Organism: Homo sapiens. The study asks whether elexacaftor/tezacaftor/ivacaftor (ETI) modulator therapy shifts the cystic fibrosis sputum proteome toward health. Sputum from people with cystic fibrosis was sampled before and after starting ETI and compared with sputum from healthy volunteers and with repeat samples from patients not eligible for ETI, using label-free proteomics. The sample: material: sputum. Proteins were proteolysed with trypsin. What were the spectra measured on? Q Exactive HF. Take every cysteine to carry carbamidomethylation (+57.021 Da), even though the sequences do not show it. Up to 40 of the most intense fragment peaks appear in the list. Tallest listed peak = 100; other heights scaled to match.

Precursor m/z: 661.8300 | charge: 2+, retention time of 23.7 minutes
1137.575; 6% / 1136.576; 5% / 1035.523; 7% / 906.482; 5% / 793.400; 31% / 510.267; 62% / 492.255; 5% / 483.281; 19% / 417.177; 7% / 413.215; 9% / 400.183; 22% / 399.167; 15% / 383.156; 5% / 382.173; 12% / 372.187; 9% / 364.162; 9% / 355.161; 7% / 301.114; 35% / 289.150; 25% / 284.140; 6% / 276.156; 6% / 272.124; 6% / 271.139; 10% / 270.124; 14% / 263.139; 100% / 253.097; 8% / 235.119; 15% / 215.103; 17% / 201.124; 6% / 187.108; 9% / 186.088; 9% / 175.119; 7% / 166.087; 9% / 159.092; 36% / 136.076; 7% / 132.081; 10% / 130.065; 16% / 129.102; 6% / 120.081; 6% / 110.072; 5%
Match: WTELPWPHEK - confident, 99%
Calculated mass: 1321.6455 Da; Intensity explained: 38%; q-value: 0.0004; Source protein: Hemopexin (HPX, P02790); Location: 393-402; Peptide ends: one end was not made by the enzyme; Residues whose order the peaks leave open: P5-W6, E9-K10
Labelled peaks:
m/z 110.072: imm H
m/z 129.102: y1-H2O+
m/z 159.092: imm W
m/z 270.124: b2-H2O+
m/z 276.156: y2+
m/z 364.162: internal PHE
m/z 399.167: b3-H2O+
m/z 413.215: y3+
m/z 417.177: b3+
m/z 492.255: y4-H2O+
m/z 510.267: y4+
m/z 793.400: y6+
m/z 906.482: y7+
m/z 1035.523: y8+
m/z 1136.576: y9+
m/z 1137.575: y9+ isotope